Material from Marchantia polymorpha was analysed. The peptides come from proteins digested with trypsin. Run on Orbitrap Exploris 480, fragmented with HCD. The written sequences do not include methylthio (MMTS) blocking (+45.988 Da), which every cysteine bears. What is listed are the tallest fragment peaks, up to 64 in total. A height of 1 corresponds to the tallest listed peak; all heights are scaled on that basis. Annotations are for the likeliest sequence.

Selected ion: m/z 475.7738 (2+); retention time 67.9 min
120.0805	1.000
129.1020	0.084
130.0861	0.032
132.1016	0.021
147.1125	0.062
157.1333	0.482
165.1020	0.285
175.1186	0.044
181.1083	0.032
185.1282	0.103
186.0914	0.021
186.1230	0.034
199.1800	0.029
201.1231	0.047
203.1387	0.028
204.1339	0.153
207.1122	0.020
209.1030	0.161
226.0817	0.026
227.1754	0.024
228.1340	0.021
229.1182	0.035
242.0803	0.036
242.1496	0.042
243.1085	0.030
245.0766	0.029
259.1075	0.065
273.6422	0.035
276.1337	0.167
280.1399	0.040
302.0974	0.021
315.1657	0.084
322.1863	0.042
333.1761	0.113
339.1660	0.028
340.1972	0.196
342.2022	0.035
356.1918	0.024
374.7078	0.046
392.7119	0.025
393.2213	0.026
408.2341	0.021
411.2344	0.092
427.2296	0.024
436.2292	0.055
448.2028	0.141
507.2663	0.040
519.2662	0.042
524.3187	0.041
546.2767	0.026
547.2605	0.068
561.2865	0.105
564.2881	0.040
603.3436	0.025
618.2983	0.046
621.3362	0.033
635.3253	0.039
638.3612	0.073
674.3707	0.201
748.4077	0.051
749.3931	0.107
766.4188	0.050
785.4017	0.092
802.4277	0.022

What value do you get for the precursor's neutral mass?
In daltons, 949.533, from (m/z − 1.00728) × 2.

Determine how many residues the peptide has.
9 amino acid residues.

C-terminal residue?
Leucine or isoleucine, i.e. L/I.

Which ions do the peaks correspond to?
132.1016 (y1); 203.1387 (y2); 340.1972 (y3); 411.2344 (y4); 524.3187 (y5); 638.3612 (y6); 766.4188 (y7); 185.1282 (b2); 427.2296 (b4); 748.4077 (b7); 374.7078 (b7^2+); 322.1863 (y3-H2O); 393.2213 (y4-H2O); 621.3362 (y6-NH3); 749.3931 (y7-NH3); 157.1333 (a2); 280.1399 (internal-AHA); 356.1918 (internal-LQN); 436.2292 (internal-NLAH)

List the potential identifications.
1. ALQNLAHAL (0.99)

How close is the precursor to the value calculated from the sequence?
Theoretical m/z = 475.7745, thus error = -1.5 ppm.

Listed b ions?
b2, b4 and b7.

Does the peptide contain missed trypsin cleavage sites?
None.